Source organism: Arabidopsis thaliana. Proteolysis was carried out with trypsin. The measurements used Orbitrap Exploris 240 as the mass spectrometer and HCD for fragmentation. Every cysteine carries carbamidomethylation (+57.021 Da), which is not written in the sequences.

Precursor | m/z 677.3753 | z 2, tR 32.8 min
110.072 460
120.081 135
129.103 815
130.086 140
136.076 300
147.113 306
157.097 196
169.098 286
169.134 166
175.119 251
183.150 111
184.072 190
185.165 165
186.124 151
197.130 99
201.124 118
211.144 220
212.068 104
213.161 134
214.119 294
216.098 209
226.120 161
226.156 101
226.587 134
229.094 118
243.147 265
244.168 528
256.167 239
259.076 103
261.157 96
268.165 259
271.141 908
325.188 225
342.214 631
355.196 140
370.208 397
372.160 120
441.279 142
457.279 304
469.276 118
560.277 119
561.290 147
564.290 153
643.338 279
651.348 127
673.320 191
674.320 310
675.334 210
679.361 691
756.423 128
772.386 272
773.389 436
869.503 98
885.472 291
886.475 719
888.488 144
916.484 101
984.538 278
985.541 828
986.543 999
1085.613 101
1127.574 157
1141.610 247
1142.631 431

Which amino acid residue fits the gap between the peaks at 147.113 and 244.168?
For a gap of 97.055, the match is proline (P), with residue mass 97.053.

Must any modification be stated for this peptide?
No, none to report.

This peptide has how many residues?
14 amino acid residues.

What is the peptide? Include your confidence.
1) GGVGVVIVNGEEPK, 99%

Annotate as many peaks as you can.
- y1-H2O+, 129.103
- y1-NH3+, 130.086
- y1+, 147.113
- a3+, 186.124
- b3+, 214.119
- y2-H2O+, 226.156
- a4+, 243.147
- y2+, 244.168
- VGV internal, 256.167
- b4+, 271.141
- a5+, 342.214
- y3-H2O+, 355.196
- b5+, 370.208
- b6+, 469.276
- y6+, 673.320
- y7+, 772.386
- y8+, 885.472
- y9+, 984.538

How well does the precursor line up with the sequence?
Expected m/z 677.3723; deviation +4.5 ppm.

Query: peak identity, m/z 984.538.
The peak at m/z 984.538 belongs to y9+, i.e. the last 9 residues (VIVNGEEPK), charge 1+.